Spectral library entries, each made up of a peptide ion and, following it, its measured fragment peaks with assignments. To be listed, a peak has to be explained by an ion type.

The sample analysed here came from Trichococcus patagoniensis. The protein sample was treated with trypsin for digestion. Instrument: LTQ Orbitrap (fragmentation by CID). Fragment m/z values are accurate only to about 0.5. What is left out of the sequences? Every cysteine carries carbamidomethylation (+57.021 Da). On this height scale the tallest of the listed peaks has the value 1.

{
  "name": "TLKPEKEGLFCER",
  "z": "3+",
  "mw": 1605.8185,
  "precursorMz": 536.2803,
  "x": [464.82,611.31,624.04,632.66,696.94],
  "intensity": [0.49,0.06,0.10,1.00,0.68],
  "label": ["y11³⁺","y4","y10-H2O²⁺","y10²⁺","y11²⁺"]
}
P(correct): 0.95

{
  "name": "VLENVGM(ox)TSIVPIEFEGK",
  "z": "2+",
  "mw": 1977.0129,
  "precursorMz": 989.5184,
  "x": [480.07,609.32,819.24,820.40,843.18,860.28,883.45,918.34,919.17,929.24,1031.48,1043.31,1060.47,1061.39,1141.26,1142.18,1159.24,1160.29,1219.45,1366.50,1423.44,1498.49,1774.56,1775.52],
  "intensity": [0.04,0.05,1.00,0.29,0.06,0.04,0.10,0.42,0.18,0.05,0.06,0.19,0.08,0.06,0.25,0.16,0.53,0.26,0.04,0.04,0.13,0.05,0.04,0.04],
  "label": ["y4","y5","y7","y7 iso1","b8-NH3","b8","y16²⁺","y8","y8 iso1","b9-H2O","y9","b10-NH3","b10","b10 iso1","b11-H2O","b11-H2O iso1","b11","b11 iso1","y11","y12","y13","b14","b16","b16 iso1"]
}
P(correct): 0.99